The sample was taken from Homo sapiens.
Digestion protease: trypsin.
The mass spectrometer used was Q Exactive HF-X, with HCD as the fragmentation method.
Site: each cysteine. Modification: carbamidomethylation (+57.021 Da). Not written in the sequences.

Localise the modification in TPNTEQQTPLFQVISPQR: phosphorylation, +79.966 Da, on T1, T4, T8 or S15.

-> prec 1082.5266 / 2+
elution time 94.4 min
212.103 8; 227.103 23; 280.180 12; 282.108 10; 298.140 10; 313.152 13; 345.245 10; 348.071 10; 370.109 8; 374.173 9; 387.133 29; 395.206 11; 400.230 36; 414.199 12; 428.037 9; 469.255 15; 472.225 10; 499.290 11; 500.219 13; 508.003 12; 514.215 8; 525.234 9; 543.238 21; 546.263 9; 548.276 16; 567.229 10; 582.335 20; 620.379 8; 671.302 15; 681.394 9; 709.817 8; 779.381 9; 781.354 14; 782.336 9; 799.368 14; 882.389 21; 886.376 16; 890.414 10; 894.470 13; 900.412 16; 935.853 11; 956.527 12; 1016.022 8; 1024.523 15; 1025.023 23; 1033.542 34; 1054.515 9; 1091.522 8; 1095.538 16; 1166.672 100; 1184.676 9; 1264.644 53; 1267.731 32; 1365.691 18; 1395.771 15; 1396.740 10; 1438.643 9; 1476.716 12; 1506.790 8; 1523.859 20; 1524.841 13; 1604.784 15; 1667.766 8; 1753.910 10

S15 is the site: TPNTEQQTPLFQVIS[Phospho]PQR. Ion(s) y4 at 567.229, b8 at 900.412 and y10 at 1264.644: match for S15, no match for T8. Checked against b5 at 543.238, y10 at 1264.644 and y11 at 1365.691: S15 fits, no fit for T4. b5 at 543.238, y10 at 1264.644 and y11 at 1365.691 can be explained by S15 but not by T1.

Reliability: 99%
Peak identities: PN internal (212.10) | b3 (313.15) | y3 (400.23) | b4 (414.20) | y4-H3PO4 (469.26) | b5-H2O (525.23) | b5 (543.24) | y4 (567.23) | y5-H3PO4 (582.34) | b6 (671.30) | y6-H3PO4 (681.39) | y6 (779.38) | b7-H2O (781.35) | b7-NH3 (782.34) | b7 (799.37) | b8-H2O (882.39) | y7-NH3 (890.41) | b8 (900.41) | y8-H3PO4 (956.53) | p-H3PO4++ (1033.54) | y8 (1054.52) | y10-H3PO4 (1166.67) | y10 (1264.64) | y11-H3PO4 (1267.73) | y11 (1365.69) | y12-H3PO4 (1395.77) | y12-NH3 (1476.72) | y13-H3PO4 (1523.86) | y13-NH3 (1604.78) | y15-H3PO4 (1753.91)